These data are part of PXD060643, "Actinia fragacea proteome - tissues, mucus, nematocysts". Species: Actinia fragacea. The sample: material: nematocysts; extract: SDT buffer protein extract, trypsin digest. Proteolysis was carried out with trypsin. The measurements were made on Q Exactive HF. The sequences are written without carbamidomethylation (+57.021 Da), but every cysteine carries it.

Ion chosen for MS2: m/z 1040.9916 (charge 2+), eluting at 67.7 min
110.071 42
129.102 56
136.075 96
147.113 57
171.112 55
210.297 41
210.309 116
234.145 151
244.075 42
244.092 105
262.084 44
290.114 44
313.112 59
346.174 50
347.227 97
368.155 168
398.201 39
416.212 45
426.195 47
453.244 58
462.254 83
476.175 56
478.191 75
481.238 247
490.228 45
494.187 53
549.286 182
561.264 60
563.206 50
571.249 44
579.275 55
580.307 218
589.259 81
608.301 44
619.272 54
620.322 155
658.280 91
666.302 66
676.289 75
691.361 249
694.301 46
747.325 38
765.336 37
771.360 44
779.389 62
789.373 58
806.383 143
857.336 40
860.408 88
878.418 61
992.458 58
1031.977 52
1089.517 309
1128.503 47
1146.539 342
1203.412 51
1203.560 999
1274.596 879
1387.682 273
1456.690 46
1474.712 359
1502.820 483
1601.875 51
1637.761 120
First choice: IGEGSYSLAGGPWDAASDLSK
Posterior probability: 99%
Could also be: none
Modifications: none
Elemental formula: C91H137N23O33
Mass error: -3.0 ppm
Bonds covered: 17 of 20
Protein: Ribosomal protein S6 kinase (LOC116305820, A0A6P8IWA5)
Residues whose order the peaks leave open: I1-G2, E3-S5
Assignments:
1203.560 y12
1274.596 y13
1474.712 y15
1146.539 y11
1089.517 b12
1387.682 y14
691.361 y7
549.286 y5
620.322 y6
234.145 y2
806.383 y8
1637.761 y16
244.092 GEG internal
347.227 y3
136.075 imm Y
860.408 b9-H2O
462.254 y4
589.259 b6-H2O
676.289 b7-H2O
666.302 a7
878.418 b9
789.373 b8-H2O
992.458 b11
147.113 y1
129.102 y1-H2O
171.112 b2
1031.977 prec-H2O++
426.195 b5-H2O
1456.690 y15-H2O
694.301 b7